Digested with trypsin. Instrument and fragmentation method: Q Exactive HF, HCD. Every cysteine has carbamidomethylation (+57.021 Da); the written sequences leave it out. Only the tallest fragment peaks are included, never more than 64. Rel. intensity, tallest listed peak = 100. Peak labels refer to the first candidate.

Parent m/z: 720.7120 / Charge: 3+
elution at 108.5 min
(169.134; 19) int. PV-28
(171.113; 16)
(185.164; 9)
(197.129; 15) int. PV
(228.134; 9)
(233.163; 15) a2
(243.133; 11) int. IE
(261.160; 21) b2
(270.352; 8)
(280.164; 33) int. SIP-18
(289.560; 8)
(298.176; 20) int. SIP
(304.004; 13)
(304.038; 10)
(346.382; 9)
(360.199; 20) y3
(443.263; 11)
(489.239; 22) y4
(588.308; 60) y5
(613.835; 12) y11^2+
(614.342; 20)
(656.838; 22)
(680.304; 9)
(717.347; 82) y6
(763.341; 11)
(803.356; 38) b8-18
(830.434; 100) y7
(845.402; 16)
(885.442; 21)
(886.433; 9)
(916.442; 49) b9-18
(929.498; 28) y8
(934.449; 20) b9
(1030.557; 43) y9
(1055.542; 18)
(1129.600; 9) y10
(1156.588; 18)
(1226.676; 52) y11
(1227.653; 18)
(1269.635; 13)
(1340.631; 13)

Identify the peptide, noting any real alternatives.
IFTEDGASIPVTVIEVEANR (confident)

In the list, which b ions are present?
b2 and b9.

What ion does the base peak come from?
m/z 830.434: y7, the last 7 residues (IEVEANR), charge 1+.

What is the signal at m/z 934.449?
m/z 934.449 = b9; the first 9 residues (IFTEDGASI), charge 1+.